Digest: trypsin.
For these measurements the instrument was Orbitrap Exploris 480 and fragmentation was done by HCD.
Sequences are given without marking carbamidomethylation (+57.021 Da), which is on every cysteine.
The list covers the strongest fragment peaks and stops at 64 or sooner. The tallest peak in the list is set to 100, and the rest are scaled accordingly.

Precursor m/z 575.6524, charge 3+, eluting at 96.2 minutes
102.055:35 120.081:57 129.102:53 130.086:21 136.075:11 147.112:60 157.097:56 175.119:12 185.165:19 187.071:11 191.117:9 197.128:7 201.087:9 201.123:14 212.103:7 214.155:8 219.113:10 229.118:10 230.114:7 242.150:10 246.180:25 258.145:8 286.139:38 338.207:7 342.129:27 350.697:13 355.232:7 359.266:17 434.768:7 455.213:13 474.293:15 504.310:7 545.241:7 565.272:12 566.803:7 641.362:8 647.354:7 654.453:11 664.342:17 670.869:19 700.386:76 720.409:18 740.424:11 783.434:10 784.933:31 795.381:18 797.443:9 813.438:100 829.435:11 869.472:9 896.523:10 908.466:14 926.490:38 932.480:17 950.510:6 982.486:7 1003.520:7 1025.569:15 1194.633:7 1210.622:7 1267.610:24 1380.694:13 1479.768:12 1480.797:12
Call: VGEVLRELEPEDLVK - 99%
PTMs: none; Observed mass: 1723.935 Da; Order taken from the database: L5-E7, P10-E11
Assignments:
ion	m/z
immonium E	102.055
a2	129.102
y1-NH3	130.086
y1	147.112
b2	157.097
internal GE	187.071
internal EV-CO	201.123
internal EV	229.118
y2	246.180
a3	258.145
b3	286.139
internal PED	342.129
y6(2+)	350.697
y3	359.266
internal PEDL	455.213
y4	474.293
y11(2+)	670.869
y6	700.386
y12(2+)	720.409
b7	783.434
y13(2+)	784.933
y14(2+)	813.438
y7	829.435
b8	896.523
b9	1025.569
y10-NH3	1210.622
b13	1479.768